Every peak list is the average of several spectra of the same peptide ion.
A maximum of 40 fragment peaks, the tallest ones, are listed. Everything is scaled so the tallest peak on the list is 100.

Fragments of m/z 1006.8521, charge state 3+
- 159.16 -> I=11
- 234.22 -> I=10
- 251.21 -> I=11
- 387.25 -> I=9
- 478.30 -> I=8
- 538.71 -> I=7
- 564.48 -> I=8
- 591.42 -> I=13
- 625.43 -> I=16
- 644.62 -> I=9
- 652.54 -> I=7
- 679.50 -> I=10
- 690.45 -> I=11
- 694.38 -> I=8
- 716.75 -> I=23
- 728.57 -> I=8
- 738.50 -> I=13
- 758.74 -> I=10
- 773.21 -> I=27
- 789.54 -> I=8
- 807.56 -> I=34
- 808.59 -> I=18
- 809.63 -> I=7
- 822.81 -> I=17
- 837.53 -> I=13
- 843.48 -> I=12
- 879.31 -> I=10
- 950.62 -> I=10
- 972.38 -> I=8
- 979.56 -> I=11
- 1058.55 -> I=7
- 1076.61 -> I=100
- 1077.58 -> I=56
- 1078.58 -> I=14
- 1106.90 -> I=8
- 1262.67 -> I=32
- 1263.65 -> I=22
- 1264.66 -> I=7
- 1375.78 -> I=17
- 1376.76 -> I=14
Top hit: LHSLIDQPPSSQQLVLWPSSDVLEDSK [near certain]
Theoretical neutral mass: 3017.5346 Da; Matched intensity: 79%; Bonds covered: 15 of 26; Order not shown by the fragments: L1-H2, S3-I5, P8-Q12, S19-D21, E24-D25, S26-K27
Annotation: y2 = 234.22, y4 = 478.30, y5 = 591.42, y6 = 690.45, y9 = 979.56, y10 = 1076.61, y10++ = 538.71, y11 = 1262.67, y12 = 1375.78, y20++ = 1106.90, b2 = 251.21, b5 = 564.48, b6 = 679.50, b7 = 807.56, b12++ = 652.54, b13++ = 716.75, b14++ = 773.21, b15++ = 822.81, b16++ = 879.31, b17++ = 972.38, y10-H2O = 1058.55, b7-H2O = 789.54, imm. W = 159.16, b7 isotope = 808.59, y10 isotope = 1077.58, y11 isotope = 1263.65, y12 isotope = 1376.76

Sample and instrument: The origin of the sample is Zea mays. Spectra were acquired by HCD fragmentation. Fragment m/z values are accurate only to about 0.5.